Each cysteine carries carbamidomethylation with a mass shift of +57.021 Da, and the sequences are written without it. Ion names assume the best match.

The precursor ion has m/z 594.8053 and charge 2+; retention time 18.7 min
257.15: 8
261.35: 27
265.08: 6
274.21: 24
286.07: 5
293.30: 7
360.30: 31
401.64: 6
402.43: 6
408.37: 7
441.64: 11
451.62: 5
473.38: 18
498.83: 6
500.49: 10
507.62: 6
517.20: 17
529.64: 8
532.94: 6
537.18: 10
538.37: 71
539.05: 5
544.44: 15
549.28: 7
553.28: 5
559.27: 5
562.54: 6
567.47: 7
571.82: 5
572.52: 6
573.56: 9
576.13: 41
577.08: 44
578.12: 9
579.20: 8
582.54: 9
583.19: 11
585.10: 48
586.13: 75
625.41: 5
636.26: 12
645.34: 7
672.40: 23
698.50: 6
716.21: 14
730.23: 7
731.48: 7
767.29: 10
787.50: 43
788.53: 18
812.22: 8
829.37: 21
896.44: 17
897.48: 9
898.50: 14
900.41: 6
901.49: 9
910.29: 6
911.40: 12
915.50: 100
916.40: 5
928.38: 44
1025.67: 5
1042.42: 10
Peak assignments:
- b(2)-NH3, 257.15
- y(2), 261.35
- b(2), 274.21
- y(3), 360.30
- y(4), 473.38
- b(4), 517.20
- y(9)(2+), 538.37
- y(5), 544.44
- precursor-H2O(2+), 586.13
- b(5), 645.34
- y(6), 672.40
- b(6), 716.21
- y(7), 787.50
- y(7) isotope, 788.53
- b(7), 829.37
- y(8)-NH3, 898.50
- b(8)-NH3, 911.40
- y(8), 915.50
- y(8) isotope, 916.40
- b(8), 928.38
- b(9), 1042.42
Candidates, best first:
- ICQDQALVNK, probability 0.99
Calculated mass: 1187.5969 Da | Backbone bonds with an ion: 9 of 9

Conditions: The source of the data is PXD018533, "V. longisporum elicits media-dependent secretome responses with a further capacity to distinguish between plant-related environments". Species: Verticillium longisporum. Digest: trypsin. Spectra from LTQ Orbitrap Velos, fragmentation method CID. MS2 resolution: low (0.5 m/z tolerance).